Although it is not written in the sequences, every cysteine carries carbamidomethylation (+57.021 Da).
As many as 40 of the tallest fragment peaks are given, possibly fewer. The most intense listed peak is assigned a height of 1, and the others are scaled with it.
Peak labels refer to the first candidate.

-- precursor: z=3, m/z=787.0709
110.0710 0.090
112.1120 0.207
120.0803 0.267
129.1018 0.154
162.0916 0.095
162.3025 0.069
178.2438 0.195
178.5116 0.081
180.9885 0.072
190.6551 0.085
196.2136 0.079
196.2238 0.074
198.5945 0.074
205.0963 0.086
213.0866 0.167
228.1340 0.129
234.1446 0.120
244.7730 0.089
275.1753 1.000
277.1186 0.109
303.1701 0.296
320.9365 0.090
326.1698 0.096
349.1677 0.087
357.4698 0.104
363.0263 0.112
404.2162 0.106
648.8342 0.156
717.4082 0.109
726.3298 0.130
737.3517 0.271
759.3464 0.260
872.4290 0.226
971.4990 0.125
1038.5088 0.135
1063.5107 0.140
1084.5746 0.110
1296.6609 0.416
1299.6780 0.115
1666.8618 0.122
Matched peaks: 234.1446 is y2, 349.1677 is y3, 759.3464 is y6, 872.4290 is y7, 971.4990 is y8, 1084.5746 is y9, 1296.6609 is y11, 648.8342 is y11^2, 303.1701 is b2, 404.2162 is b3, 737.3517 is b6, 129.1018 is y1-H2O, 162.0916 is a1, 275.1753 is a2, 205.0963 is int. GF, 213.0866 is int. PD, 228.1340 is int. LN, 277.1186 is int. FE, 326.1698 is int. PDL, 110.0710 is imm. H, 120.0803 is imm. F
Top candidate: [Delta:H(2)C(2)]-YLTGFEVLNPDLVICHLDSK (highly likely)
Mods: an acetaldehyde adduct on the N-terminus | Calculated mass: 2358.1930 Da | Share of listed intensity explained: 68% | Bonds covered: 10 of 19 | Species: Prevotella intermedia | Observed mass: 2358.191 Da | Residues whose order the peaks leave open: Y1-L2, G4-E6, V7-N9, P10-D11, C15-L17, S19-K20

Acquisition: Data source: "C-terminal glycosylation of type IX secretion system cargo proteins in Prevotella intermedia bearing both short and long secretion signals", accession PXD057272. The sample was obtained from Prevotella intermedia ATCC 25611 = DSM 20706. Digestion protease: trypsin. Data acquired on Orbitrap Fusion Lumos.